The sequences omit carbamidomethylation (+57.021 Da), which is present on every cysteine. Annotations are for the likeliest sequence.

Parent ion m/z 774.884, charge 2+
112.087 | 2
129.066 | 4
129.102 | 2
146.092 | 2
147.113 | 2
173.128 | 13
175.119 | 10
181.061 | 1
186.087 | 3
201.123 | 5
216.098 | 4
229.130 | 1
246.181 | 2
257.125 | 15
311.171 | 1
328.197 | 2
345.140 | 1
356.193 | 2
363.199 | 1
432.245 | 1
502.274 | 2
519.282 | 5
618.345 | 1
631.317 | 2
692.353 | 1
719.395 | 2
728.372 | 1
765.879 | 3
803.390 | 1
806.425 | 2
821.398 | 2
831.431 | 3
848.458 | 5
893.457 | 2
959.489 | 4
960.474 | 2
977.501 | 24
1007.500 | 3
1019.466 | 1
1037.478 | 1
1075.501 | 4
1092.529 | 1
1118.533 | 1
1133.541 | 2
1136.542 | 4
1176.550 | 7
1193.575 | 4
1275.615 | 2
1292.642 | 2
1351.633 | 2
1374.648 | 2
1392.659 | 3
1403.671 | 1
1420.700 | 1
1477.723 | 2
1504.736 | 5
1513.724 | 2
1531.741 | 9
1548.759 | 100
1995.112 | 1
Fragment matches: y(1) 175.119 | y(7) 848.458 | y(8) 977.501 | y(9) 1092.529 | y(10) 1193.575 | y(11) 1292.642 | y(12) 1420.700 | y(13) 1477.723 | b(2) 129.066 | b(3) 257.125 | b(4) 356.193 | b(13) 1374.648 | y(4)-NH3 502.274 | y(5)-NH3 631.317 | y(7)-NH3 831.431 | y(8)-H2O 959.489 | y(8)-NH3 960.474 | y(9)-NH3 1075.501 | y(10)-NH3 1176.550 | y(11)-NH3 1275.615 | y(12)-NH3 1403.671 | a(3) 229.130 | a(4) 328.197 | parent-H2O++ 765.879 | parent 1548.759 | immonium R-NH3 112.087
Best candidate: AGQVTDESLESTRR, 0.99
Matched intensity: 70%
Bond coverage: 8 of 13
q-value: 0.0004
Observed mass: 1547.753 Da
Order taken from the database: S8-R13

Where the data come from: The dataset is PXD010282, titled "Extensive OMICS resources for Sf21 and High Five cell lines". Organisms in this study: Spodoptera frugiperda and Trichoplusia ni. Sample conditions: strain: Sf21; material: cells; extract: tryptic peptides, high pH reversed-phase prefractionated; method: MaxQuant Andromeda peak list, HCD FTMS. enzyme=trypsin. Fragment m/z values are singly charged equivalents where a charge could be assigned, and as recorded otherwise.